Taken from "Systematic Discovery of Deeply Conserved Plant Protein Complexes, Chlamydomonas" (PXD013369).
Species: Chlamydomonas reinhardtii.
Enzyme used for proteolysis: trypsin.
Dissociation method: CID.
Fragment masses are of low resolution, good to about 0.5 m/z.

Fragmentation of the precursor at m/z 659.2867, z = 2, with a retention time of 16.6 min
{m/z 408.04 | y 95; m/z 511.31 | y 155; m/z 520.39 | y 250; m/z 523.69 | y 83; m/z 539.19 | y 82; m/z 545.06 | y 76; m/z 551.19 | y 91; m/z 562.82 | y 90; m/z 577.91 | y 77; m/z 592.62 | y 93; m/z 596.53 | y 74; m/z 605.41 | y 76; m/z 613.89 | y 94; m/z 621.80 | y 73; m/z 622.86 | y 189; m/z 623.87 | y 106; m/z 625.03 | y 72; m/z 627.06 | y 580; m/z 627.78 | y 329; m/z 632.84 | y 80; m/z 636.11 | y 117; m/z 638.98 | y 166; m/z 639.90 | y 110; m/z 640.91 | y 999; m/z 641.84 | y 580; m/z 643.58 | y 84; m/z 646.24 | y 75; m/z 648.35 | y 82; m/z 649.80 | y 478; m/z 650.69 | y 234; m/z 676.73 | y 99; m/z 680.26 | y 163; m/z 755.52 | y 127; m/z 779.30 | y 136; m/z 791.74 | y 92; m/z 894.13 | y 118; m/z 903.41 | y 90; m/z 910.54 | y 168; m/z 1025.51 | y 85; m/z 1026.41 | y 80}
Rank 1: YDEMVEEM[Oxidation]KK - high
PTMs: oxidation on M8; Elemental formula: C55H88N12O21S2; Calculated mass: 1316.5628 Da; Backbone bonds with an ion: 6 of 9; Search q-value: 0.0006; Protein: 14-3-3-like protein (P52908); Measured neutral mass: 1316.559 Da; Order taken from the database: E7-K10
Identified fragments: y_4 at 551.19; y_5 at 680.26; y_6 at 779.30; y_8++ at 520.39; y_9++ at 577.91; b_3 at 408.04; b_4 at 539.19; precursor-H2O++ at 649.80